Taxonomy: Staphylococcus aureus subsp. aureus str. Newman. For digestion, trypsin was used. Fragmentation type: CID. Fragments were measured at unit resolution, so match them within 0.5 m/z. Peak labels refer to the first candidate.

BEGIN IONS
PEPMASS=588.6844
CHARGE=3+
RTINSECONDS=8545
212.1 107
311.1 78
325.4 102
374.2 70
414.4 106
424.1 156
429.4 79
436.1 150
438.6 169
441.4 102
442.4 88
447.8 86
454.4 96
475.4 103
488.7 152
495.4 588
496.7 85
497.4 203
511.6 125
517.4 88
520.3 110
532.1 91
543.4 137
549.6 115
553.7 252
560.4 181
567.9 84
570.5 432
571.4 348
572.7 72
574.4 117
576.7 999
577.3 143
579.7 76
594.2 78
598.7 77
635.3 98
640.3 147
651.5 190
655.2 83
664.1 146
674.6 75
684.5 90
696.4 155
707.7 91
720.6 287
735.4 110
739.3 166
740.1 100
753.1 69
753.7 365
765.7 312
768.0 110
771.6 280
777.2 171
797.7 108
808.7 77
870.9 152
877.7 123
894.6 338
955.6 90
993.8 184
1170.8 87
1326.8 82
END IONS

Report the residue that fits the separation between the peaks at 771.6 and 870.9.
The observed gap, 99.3, agrees with the residue mass of valine (V), 99.1.

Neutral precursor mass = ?
In daltons, 1763.031, from (m/z − 1.00728) × 3.

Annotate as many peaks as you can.
325.4 [y3+ +LGK[Label:13C(6)15N(2)]] | 438.6 [y4+ +L] | 495.4 [y5+ +G] | 651.5 [y7+ +GV] | 765.7 [y8+ +N] | 894.6 [y9+ +E] | 993.8 [y10+ +V] | 497.4 [y10++] | 797.7 [y16++] | 771.6 [b8+] | 870.9 [b9+ +V] | 436.1 [b9++] | 1170.8 [b12+ +ENG] | 1326.8 [b14+ +VG] | 664.1 [b14++] | 720.6 [b15++ +L] | 777.2 [b16++ +L] | 576.7 [y6-H2O+] | 454.4 [b5-H2O+] | 753.7 [b8-H2O+] | 655.2 [b14-H2O++]

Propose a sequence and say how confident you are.
LGTSIVSIVENGVGLLGK[Label:13C(6)15N(2)], probability 0.99

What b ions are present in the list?
b8, b9, b12, b14, b15 and b16.